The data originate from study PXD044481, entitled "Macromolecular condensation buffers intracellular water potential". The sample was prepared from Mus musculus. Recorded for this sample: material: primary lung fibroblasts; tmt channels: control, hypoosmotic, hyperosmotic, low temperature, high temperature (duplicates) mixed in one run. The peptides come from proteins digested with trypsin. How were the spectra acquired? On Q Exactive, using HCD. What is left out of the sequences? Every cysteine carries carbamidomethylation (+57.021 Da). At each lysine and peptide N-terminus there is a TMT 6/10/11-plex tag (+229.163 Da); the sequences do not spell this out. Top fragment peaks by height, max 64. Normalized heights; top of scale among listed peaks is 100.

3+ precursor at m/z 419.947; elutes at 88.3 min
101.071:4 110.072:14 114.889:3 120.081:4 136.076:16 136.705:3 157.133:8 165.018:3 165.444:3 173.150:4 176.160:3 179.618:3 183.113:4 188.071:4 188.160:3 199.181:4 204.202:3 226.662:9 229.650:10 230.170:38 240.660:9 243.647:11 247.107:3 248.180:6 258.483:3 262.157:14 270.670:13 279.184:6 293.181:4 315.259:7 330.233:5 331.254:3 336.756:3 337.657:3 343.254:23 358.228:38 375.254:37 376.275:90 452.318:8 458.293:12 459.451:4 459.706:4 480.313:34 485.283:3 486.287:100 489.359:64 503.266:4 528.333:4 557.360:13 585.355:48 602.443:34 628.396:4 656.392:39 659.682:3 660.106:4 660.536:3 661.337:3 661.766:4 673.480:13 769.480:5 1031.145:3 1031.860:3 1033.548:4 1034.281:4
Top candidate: QQVALLK (prob. 0.99)
Modified residues: only the fixed ones; Molecular formula: C52[13C]8H106N12[15N]2O14; Calculated mass: 1256.8222 Da; Share of listed intensity explained: 60%; From protein: Aminoacyl tRNA synthase complex-interacting multifunctional protein 1 (Aimp1, P31230); Species: Mus musculus
Fragment ions: 101.071 (imm. Q) | 230.170 (intact tag) | 330.233 (a1) | 358.228 (b1) | 376.275 (y1) | 458.293 (a2) | 486.287 (b2) | 489.359 (y2) | 557.360 (a3) | 585.355 (b3) | 602.443 (y3) | 628.396 (a4) | 656.392 (b4) | 673.480 (y4) | 769.480 (b5)